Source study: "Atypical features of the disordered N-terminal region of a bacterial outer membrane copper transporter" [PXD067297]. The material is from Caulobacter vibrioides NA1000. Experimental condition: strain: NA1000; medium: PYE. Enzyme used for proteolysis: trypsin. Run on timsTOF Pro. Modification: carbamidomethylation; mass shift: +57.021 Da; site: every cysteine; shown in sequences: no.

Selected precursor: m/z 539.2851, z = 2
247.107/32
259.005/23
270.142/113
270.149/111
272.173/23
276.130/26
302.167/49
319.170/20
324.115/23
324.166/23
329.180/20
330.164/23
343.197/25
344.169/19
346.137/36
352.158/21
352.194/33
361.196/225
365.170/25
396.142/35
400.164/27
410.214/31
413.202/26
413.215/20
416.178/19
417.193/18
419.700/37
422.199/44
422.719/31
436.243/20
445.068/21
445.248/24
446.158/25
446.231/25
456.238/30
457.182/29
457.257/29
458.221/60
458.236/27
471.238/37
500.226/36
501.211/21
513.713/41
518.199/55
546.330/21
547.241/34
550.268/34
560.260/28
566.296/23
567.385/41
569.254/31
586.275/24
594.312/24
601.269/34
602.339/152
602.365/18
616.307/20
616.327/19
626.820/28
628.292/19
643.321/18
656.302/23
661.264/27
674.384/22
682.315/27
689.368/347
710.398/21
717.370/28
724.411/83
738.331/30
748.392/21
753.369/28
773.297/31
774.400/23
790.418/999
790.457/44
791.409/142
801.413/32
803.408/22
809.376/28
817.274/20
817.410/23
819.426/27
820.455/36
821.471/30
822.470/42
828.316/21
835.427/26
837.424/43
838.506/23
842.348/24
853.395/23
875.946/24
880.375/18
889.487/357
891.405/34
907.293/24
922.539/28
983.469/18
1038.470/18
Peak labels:
| m/z | ion |
|---|---|
| 790.42 | y6 |
| 889.49 | y7 |
| 689.37 | y5 |
| 361.20 | y2 |
| 602.34 | y4 |
| 270.14 | b3-H2O |
| 458.22 | b5-H2O |
| 302.17 | internal TVT |
| 457.26 | y3-NH3 |
| 717.37 | b7 |
| 445.25 | y7++ |
| 586.28 | b6-H2O |
| 329.18 | internal SQL |
| 436.24 | y7-H2O++ |
| 344.17 | y2-NH3 |
Sequences that fit:
- STVTSQLWR (very strong)
Calculated mass: 1076.5615 Da; Explained intensity: 49%; Cleavages seen: 5 of 8; Source protein: Glutamyl-tRNA(Gln) amidotransferase subunit A (gatA, B8GZJ5); Precursor neutral mass: 1076.556 Da; Peptide ends: one end was not made by the enzyme